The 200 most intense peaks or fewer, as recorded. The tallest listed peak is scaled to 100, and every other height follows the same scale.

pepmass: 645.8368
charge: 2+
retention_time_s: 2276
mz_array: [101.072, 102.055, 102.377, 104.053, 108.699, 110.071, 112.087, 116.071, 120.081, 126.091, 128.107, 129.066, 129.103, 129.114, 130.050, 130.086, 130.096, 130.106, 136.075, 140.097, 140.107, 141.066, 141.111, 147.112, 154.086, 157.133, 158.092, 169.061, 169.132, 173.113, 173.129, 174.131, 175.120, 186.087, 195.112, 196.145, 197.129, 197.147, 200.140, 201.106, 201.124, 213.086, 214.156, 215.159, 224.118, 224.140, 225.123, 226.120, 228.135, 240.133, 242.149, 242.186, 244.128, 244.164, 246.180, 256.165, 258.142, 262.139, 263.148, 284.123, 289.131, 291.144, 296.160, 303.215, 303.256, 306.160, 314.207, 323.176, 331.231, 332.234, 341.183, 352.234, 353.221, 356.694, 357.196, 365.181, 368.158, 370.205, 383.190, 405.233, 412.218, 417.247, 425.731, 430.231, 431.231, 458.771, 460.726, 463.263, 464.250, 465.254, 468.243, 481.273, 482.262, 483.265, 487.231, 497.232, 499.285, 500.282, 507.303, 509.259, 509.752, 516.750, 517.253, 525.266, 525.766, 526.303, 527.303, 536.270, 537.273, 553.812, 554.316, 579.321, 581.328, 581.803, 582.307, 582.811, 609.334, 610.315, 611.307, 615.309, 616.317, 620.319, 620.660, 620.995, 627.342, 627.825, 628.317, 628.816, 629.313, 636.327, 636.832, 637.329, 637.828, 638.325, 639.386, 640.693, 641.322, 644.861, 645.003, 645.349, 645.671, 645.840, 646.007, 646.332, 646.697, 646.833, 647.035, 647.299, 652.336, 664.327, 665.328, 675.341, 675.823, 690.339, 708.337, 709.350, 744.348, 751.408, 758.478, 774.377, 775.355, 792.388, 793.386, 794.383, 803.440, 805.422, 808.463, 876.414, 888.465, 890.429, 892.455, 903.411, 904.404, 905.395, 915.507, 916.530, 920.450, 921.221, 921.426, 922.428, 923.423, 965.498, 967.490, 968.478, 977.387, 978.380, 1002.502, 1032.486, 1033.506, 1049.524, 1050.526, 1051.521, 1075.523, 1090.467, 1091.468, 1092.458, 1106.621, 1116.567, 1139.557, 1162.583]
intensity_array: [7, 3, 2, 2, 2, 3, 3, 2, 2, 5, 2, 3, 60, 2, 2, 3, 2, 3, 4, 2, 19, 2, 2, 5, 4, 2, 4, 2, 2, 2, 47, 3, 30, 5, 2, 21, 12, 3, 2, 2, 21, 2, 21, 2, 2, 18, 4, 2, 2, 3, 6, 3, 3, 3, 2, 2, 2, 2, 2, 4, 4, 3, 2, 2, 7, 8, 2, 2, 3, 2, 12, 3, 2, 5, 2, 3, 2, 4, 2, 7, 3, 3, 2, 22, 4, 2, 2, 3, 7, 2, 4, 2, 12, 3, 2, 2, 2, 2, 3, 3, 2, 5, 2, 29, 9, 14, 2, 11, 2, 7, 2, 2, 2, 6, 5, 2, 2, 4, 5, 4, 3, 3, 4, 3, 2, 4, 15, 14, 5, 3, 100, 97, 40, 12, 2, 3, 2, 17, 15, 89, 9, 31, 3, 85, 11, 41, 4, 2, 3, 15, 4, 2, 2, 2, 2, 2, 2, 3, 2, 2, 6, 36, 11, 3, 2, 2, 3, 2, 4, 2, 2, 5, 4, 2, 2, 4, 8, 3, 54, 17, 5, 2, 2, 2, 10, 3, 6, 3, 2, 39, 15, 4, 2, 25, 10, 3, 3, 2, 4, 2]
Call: QLKEQQMVMR 0.99
Theoretical neutral mass: 1289.6584 Da; Matched intensity: 44%; Bonds covered: 9 of 9; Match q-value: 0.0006; Neutral mass: 1289.659 Da; Order not shown by the fragments: none
Fragment annotation:
mz,ion
101.072,a1
102.055,imm E
104.053,imm M
112.087,imm R-NH3
129.114,imm R
158.092,y1-NH3
175.120,y1
214.156,a2
215.159,a2 M+1
224.140,b2-H2O
225.123,b2-NH3
242.149,b2
242.186,int LK
289.131,y2-NH3
306.160,y2
352.234,b3-H2O
353.221,b3-NH3
405.233,y3
481.273,b4-H2O
482.262,b4-NH3
483.265,b4-NH3 M+1
487.231,int QQMV
499.285,b4
516.750,y8-NH3²⁺
517.253,y8-NH3²⁺ M+1
525.266,y8²⁺
525.766,y8²⁺ M+1
536.270,y4
537.273,y4 M+1
581.803,y9²⁺
582.307,y9²⁺ M+1
582.811,y9²⁺ M+2
609.334,b5-H2O
610.315,b5-NH3
627.342,b5
636.832,precursor-H2O²⁺
637.329,precursor-H2O²⁺ M+1
637.828,precursor-H2O²⁺ M+2
638.325,precursor-H2O²⁺ M+3
645.840,precursor²⁺
664.327,y5
665.328,y5 M+1
775.355,y6-NH3
792.388,y6
793.386,y6 M+1
794.383,y6 M+2
903.411,y7-H2O
921.426,y7
922.428,y7 M+1
967.490,b8-H2O
968.478,b8-NH3
1032.486,y8-NH3
1049.524,y8
1050.526,y8 M+1
1051.521,y8 M+2
1116.567,b9

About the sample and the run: The sample under study is from Homo sapiens. Recorded for this sample: strain: U2OS; material: cells (histone gel bands from total extract). The protein sample was treated with trypsin for digestion. The fragmentation method was HCD, and the measurements were made on Q Exactive HF.